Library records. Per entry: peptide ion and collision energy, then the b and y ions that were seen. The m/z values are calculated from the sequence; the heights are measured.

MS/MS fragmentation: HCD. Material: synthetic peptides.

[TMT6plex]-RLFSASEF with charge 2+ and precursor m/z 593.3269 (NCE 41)
```text
* 166.0863 ... 100 y1
* 367.2315 ... 34 b4 2+
* 386.2713 ... 30 b1
* 402.7501 ... 24 b5 2+
* 446.2661 ... 37 b6 2+
* 499.3554 ... 6 b2
* 510.7874 ... 27 b7 2+
* 646.4238 ... 10 b3
* 733.4558 ... 33 b4
* 804.4929 ... 26 b5
* 891.5250 ... 17 b6
* 1020.5676 ... 8 b7
```

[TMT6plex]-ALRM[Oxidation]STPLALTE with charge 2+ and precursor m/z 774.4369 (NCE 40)
```text
* 148.0604 ... 41 y1
* 249.1081 ... 100 y2
* 301.2073 ... 14 b1
* 362.1922 ... 3 y3
* 414.2914 ... 10 b2
* 453.2574 ... 10 b6 2+
* 501.7838 ... 9 b7 2+
* 558.3259 ... 43 b8 2+
* 570.3925 ... 7 b3
* 593.8444 ... 33 b9 2+
* 643.3661 ... 3 y6
* 650.3864 ... 5 b10 2+
* 905.5076 ... 3 b6
* 1186.6815 ... 3 b9
```

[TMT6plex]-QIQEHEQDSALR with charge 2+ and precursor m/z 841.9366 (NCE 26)
```text
* 175.1190 ... 27 y1
* 358.2288 ... 37 b1
* 446.2722 ... 100 y4
* 471.3128 ... 24 b2
* 599.3714 ... 18 b3
* 689.3577 ... 25 y6
* 698.3387 ... 16 b10 2+
* 728.4140 ... 28 b4
* 754.8807 ... 16 b11 2+
* 865.4730 ... 12 b5
* 955.4592 ... 39 y8
* 994.5155 ... 21 b6
* 1084.5018 ... 10 y9
* 1212.5603 ... 25 y10
* 1237.6011 ... 89 b8
* 1325.6444 ... 27 y11
* 1508.7543 ... 14 b11
```

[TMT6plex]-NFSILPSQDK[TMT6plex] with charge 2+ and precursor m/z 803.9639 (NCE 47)
```text
* 344.2131 ... 100 b1
* 376.2757 ... 52 y1
* 491.2816 ... 52 b2
* 578.3136 ... 77 b3
* 619.3613 ... 3 y3
* 691.3976 ... 12 b4
* 706.3933 ... 5 y4
* 803.4460 ... 11 y5
* 804.4817 ... 5 b5
* 916.5301 ... 2 y6
```

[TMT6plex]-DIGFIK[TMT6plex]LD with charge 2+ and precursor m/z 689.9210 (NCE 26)
```text
* 345.1971 ... 22 b1
* 458.2812 ... 17 b2
* 515.3027 ... 3 b3
* 566.8602 ... 36 b6 2+
* 604.3867 ... 12 y3
* 623.4022 ... 100 b7 2+
* 662.3711 ... 8 b4
* 717.4708 ... 9 y4
* 775.4551 ... 9 b5
* 864.5392 ... 3 y5
* 921.5607 ... 20 y6
* 1034.6448 ... 17 y7
```

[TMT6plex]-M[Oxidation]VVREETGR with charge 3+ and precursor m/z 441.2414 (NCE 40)
```text
* 175.1190 ... 100 y1
* 232.1404 ... 23 y2
* 333.1881 ... 72 y3
* 374.1908 ... 7 y6 2+
* 377.2056 ... 23 b1
* 423.7250 ... 18 y7 2+
* 462.2307 ... 48 y4
* 473.2592 ... 46 y8 2+
* 476.2740 ... 17 b2
* 495.2680 ... 3 b6 2+
* 591.2733 ... 81 y5
```

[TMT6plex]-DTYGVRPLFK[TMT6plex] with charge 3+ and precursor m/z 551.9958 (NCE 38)
```text
* 262.1757 ... 2 y2 2+
* 345.1971 ... 31 b1
* 367.2441 ... 15 y4 2+
* 376.2757 ... 39 y1
* 445.2947 ... 3 y5 2+
* 446.2448 ... 19 b2
* 461.2532 ... 67 b6 2+
* 494.8289 ... 3 y6 2+
* 509.7796 ... 1 b7 2+
* 523.3442 ... 67 y2
* 566.3217 ... 4 b8 2+
* 604.8713 ... 10 y8 2+
* 609.3082 ... 18 b3
* 636.4282 ... 21 y3
* 639.8558 ... 5 b9 2+
* 655.3951 ... 59 y9 2+
* 666.3297 ... 65 b4
* 733.4810 ... 100 y4
* 765.3980 ... 26 b5
* 921.4991 ... 2 b6
```

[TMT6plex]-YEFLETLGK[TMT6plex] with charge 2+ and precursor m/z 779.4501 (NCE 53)
```text
* 376.2757 ... 12 y1
* 393.2336 ... 61 b1
* 433.2972 ... 20 y2
* 522.2761 ... 100 b2
* 546.3813 ... 7 y3
* 647.4290 ... 3 y4
* 669.3445 ... 31 b3
* 776.4716 ... 1 y5
* 782.4286 ... 10 b4
* 911.4712 ... 7 b5
* 1012.5189 ... 1 b6
```

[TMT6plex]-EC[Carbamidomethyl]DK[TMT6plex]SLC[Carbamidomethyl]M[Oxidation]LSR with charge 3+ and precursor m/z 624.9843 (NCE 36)
```text
* 175.1190 ... 60 y1
* 262.1510 ... 10 y2
* 359.2128 ... 30 b1
* 375.2350 ... 10 y3
* 496.2678 ... 25 b4 2+
* 519.2435 ... 5 b2
* 539.7838 ... 45 b5 2+
* 596.3258 ... 65 b6 2+
* 634.2704 ... 100 b3
* 676.3411 ... 70 b7 2+
* 749.8588 ... 25 b8 2+
* 757.8700 ... 10 y10 2+
* 806.4009 ... 15 b9 2+
* 849.9169 ... 15 b10 2+
* 1498.7104 ... 10 b8
```

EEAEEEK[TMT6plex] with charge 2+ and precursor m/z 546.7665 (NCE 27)
```text
* 259.0925 ... 56 b2
* 330.1296 ... 39 b3
* 376.2757 ... 99 y1
* 505.3183 ... 94 y2
* 634.3609 ... 100 y3
* 763.4035 ... 49 y4
* 834.4406 ... 52 y5
```

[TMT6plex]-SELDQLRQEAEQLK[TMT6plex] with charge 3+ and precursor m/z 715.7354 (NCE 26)
```text
* 376.2757 ... 15 y1
* 446.2448 ... 8 b2
* 536.3034 ... 15 b7 2+
* 617.4184 ... 15 y3
* 664.8540 ... 23 b9 2+
* 674.3558 ... 54 b4
* 736.4252 ... 100 y10 2+
* 764.8939 ... 23 b11 2+
* 817.4981 ... 8 y5
* 850.4807 ... 8 y12 2+
```

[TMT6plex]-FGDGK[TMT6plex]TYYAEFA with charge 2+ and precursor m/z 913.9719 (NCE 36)
```text
* 237.1234 ... 16 y2
* 377.2386 ... 25 b1
* 434.2601 ... 10 b2
* 532.8107 ... 25 b6 2+
* 549.2870 ... 100 b3
* 606.3085 ... 5 b4
* 614.3423 ... 59 b7 2+
* 695.8740 ... 79 b8 2+
* 731.3926 ... 61 b9 2+
* 795.9139 ... 79 b10 2+
* 869.4481 ... 12 b11 2+
* 963.5664 ... 4 b5
* 1064.6140 ... 3 b6
* 1227.6774 ... 3 b7
* 1278.6567 ... 10 y9
* 1390.7407 ... 3 b8
* 1450.7052 ... 3 y11
```

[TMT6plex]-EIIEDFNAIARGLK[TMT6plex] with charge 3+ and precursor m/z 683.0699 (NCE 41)
```text
* 351.7448 ... 4 y4 2+
* 359.2128 ... 100 b1
* 376.2757 ... 45 y1
* 387.2634 ... 5 y5 2+
* 443.8054 ... 5 y6 2+
* 472.2969 ... 65 b2
* 479.3240 ... 7 y7 2+
* 489.3598 ... 13 y2
* 536.3455 ... 4 y8 2+
* 546.3813 ... 62 y3
* 585.3809 ... 46 b3
* 609.8796 ... 95 y9 2+
* 667.3931 ... 17 y10 2+
* 702.4824 ... 3 y4
* 714.4235 ... 29 b4
* 731.9144 ... 14 y11 2+
* 751.4142 ... 6 b11 2+
* 773.5195 ... 7 y5
* 779.9250 ... 2 b12 2+
* 788.4564 ... 26 y12 2+
* 829.4504 ... 83 b5
* 836.4670 ... 3 b13 2+
* 844.9985 ... 19 y13 2+
* 886.6036 ... 5 y6
* 957.6407 ... 4 y7
* 976.5189 ... 20 b6
* 1071.6836 ... 4 y8
* 1090.5618 ... 12 b7
* 1161.5989 ... 12 b8
* 1218.7520 ... 5 y9
* 1274.6830 ... 2 b9
* 1333.7789 ... 4 y10
* 1462.8215 ... 4 y11
* 1575.9056 ... 2 y12
```